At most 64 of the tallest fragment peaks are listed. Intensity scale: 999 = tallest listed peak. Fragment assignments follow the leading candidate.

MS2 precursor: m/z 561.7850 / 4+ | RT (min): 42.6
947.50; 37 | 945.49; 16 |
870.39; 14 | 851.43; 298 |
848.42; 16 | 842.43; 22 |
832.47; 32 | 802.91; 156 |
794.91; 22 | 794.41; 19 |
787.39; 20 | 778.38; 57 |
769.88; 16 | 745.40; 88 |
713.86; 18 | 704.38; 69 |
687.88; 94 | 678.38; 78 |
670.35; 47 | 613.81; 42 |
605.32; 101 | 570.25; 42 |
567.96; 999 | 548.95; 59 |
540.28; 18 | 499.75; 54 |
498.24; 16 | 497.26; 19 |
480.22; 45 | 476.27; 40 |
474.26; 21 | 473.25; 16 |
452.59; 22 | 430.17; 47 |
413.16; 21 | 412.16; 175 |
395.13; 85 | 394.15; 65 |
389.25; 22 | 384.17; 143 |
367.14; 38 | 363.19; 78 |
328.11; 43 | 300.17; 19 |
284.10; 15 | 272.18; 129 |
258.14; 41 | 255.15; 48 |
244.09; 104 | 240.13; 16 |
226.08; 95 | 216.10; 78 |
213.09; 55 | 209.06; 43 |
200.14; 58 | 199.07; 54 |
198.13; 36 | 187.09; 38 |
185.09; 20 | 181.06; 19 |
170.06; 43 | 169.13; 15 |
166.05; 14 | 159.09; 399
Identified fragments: y14+++ at 567.96; imm. W at 159.09; y14++ at 851.43; b3-H2O at 412.16; y13++ at 802.91; int WL-CO at 272.18; b2 at 244.09; y5 at 605.32; b2-H2O at 226.08; y11++ at 687.88; y12++ at 745.40; a2 at 216.10; y3 at 363.19; y6 at 704.38; int PD at 213.09; b3 at 430.17; int PDD at 328.11; int PDDK(+114.04) at 570.25; y2-H2O at 258.14; y4 at 476.27; y8 at 947.50; y7 at 832.47; y14-H2O++ at 842.43; y8++ at 474.26; int PD-CO at 185.09; int WL at 300.17; y12+++ at 497.26
Interpretation: ENWLPDDK(+114.04)GKDKVEISEK (prob. 0.75) or ENWLPDDKGK(+114.04)DKVEISEK (prob. 0.20)
Localization is not certain.
Source protein: E3 ubiquitin-protein ligase Mdm2 (Mdm2, P23804)
Organism: Mus musculus
Observed mass: 2243.111 Da

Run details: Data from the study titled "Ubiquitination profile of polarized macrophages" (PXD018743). Organism: Mus musculus. The sample: material: macrophages; treatment: lipopolysaccharide; extract: K-ε-GG ubiquitin remnant peptide enrichment. For digestion, trypsin was used. MS2 spectra: HCD, acquired on Q Exactive.